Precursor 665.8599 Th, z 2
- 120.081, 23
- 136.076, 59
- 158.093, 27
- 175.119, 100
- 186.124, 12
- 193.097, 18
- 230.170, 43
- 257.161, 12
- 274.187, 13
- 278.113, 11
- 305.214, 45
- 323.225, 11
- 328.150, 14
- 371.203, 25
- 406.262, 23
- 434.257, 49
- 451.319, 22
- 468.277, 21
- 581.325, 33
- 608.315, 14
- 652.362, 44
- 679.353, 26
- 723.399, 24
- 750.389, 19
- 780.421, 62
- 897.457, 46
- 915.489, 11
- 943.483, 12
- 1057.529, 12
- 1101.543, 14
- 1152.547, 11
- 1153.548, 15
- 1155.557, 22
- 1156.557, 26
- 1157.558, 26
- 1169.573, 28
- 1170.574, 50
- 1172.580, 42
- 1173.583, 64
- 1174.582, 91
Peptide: [+304.2071]-EFAAGYNVR (99%)
PTMs: a TMTpro tag on the N-terminus; Intensity explained: 57%; Cleavages seen: 8 of 8; Source protein: Phospholipid hydroperoxide glutathione peroxidase (Gpx4, P36970); Protein positions: 118-126; Taxon: Rattus norvegicus; Observed mass: 1329.705 Da; Residues the ladder does not order: none
Peak labels: 120.081 [imm. F] | 136.076 [imm. Y] | 158.093 [y1-NH3] | 175.119 [y1] | 257.161 [y2-NH3] | 274.187 [y2] | 278.113 [internal YN] | 305.214 [tag ion] | 371.203 [y3-NH3] | 406.262 [a1] | 434.257 [b1] | 581.325 [b2] | 608.315 [y5] | 652.362 [b3] | 679.353 [y6] | 723.399 [b4] | 750.389 [y7] | 780.421 [b5] | 897.457 [y8] | 915.489 [a6] | 943.483 [b6] | 1057.529 [b7]

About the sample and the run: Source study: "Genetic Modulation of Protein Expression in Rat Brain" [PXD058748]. Taxonomy: Rattus norvegicus. Sample details: material: whole brain. Enzyme: trypsin. The fragmentation method was HCD, and the measurements were made on Orbitrap Fusion.